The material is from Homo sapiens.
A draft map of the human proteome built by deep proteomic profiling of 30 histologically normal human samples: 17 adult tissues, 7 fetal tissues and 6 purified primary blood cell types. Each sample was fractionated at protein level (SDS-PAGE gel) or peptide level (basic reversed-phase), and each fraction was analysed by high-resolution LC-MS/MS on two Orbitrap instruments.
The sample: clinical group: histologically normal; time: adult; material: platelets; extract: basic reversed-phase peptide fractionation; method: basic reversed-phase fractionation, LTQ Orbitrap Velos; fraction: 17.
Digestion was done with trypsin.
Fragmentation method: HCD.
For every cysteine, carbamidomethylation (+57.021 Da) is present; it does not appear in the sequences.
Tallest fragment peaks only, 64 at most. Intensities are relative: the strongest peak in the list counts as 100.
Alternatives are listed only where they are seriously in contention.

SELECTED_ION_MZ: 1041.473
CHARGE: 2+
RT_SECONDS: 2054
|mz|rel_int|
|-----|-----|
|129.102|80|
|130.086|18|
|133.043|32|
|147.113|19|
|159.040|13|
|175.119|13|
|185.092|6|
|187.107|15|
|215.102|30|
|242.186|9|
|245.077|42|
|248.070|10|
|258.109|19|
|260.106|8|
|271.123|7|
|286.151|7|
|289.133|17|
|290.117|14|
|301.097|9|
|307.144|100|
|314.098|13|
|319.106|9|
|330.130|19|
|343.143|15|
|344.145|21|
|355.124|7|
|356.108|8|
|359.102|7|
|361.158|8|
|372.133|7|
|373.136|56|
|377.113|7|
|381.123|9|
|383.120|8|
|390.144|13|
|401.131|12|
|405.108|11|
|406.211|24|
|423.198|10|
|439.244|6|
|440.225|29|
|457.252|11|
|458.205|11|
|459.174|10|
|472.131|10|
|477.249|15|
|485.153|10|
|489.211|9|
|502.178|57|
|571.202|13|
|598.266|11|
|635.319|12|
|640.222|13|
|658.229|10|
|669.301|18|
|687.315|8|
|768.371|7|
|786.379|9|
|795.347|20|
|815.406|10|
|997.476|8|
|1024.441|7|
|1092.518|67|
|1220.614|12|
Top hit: [Carbamyl]-DVDECSLKPSICGTAVCK
Posterior probability: 0.99
Modifications: carbamylation on the N-terminus | Elemental formula: C83H140N24O32S3 | Explained intensity: 70% | Source protein: Vitamin K-dependent protein S (PROS1, P07225) | Residues: 201-218 | Order not shown by the fragments: C5-L7, P9-I11, G13-T14
Assignments: 129.10 -> y1-H2O; 130.09 -> y1-NH3; 133.04 -> immonium C(cam); 147.11 -> y1; 159.04 -> b1; 185.09 -> int PS; 187.11 -> int VD-CO; 215.10 -> int VD; 242.19 -> int LK; 245.08 -> int DE; 248.07 -> int CS; 258.11 -> b2; 260.11 -> int VC; 289.13 -> y2-H2O; 290.12 -> y2-NH3; 301.10 -> int CGT-H2O; 307.14 -> y2; 319.11 -> int CGT; 344.15 -> int VDE; 355.12 -> b3-H2O; 359.10 -> int ECS-H2O; 373.14 -> b3; 377.11 -> int ECS; 390.14 -> int CGTA; 405.11 -> int DEC; 406.21 -> y3; 458.21 -> int PSIC; 477.25 -> y4; 502.18 -> b4; 635.32 -> y6; 795.35 -> y7; 1092.52 -> y10; 1220.61 -> y11